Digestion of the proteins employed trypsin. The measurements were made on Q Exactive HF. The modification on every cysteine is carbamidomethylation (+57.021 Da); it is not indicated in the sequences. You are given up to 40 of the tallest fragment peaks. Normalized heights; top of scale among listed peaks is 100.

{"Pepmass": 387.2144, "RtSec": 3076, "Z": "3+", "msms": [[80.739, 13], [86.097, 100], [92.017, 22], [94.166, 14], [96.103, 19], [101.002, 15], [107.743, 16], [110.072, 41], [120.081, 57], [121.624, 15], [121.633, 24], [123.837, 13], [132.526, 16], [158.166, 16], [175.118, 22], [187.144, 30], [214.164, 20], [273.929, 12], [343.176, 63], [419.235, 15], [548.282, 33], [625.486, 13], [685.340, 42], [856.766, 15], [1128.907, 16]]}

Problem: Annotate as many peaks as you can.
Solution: 175.118 is y1, 419.235 is y3, 548.282 is y4, 685.340 is y5, 343.176 is y5²⁺, 86.097 is immonium L/I, 110.072 is immonium H, 120.081 is immonium F

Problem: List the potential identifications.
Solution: LFTIHELMR
Confidence: 0.99

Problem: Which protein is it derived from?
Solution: PCI domain-containing protein (ASPBRDRAFT_114670, A0A1L9V2S8), residues 332 to 340.

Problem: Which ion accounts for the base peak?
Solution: The ion at m/z 86.097 is immonium L/I, corresponding to the immonium ion of leucine or isoleucine.

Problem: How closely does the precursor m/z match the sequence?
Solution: Calculated m/z: 387.2146; error: -0.5 ppm.

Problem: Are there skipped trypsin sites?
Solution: No, none.